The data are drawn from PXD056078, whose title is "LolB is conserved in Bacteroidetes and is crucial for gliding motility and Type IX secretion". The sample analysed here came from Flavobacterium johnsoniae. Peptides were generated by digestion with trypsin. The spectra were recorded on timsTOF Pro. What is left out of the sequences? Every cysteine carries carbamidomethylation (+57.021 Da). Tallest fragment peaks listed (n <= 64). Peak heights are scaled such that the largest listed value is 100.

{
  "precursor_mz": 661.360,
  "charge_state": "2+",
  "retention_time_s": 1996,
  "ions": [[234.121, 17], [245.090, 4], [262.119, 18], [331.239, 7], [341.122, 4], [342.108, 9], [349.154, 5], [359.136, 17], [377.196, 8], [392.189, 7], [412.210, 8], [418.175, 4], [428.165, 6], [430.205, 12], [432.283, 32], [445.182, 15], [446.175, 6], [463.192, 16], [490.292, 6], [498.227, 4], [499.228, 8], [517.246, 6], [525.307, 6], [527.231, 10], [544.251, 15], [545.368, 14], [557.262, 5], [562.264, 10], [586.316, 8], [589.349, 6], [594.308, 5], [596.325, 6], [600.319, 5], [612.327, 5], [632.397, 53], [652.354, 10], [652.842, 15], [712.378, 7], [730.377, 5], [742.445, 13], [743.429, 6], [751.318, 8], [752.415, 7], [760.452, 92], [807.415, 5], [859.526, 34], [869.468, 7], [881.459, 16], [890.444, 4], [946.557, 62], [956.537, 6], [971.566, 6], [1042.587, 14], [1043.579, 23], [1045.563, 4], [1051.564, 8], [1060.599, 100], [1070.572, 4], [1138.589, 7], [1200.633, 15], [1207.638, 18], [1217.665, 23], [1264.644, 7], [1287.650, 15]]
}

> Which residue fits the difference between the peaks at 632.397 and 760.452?
The spacing of 128.055 matches glutamine (Q), whose residue mass is 128.059.

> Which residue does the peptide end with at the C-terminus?
Residue: lysine (K).

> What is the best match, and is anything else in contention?
1) NFNSVQSITLAK (prob. 0.99)

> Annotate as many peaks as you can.
331.239,y3
432.283,y4
545.368,y5
632.397,y6
760.452,y7
859.526,y8
946.557,y9
1060.599,y10
262.119,b2
463.192,b4
562.264,b5
890.444,b8
742.445,y7-H2O
743.429,y7-NH3
1042.587,y10-H2O
1043.579,y10-NH3
245.090,b2-NH3
359.136,b3-NH3
445.182,b4-H2O
446.175,b4-NH3
544.251,b5-H2O
234.121,a2
652.354,prec-H2O++
652.842,prec-NH3++
349.154,internal-FNS

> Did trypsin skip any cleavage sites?
None were missed.

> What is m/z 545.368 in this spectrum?
m/z 545.368 = y5; the last 5 residues (ITLAK), charge 1+.

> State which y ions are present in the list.
y3, y4, y5, y6, y7, y8, y9 and y10.

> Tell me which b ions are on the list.
b2, b4, b5 and b8.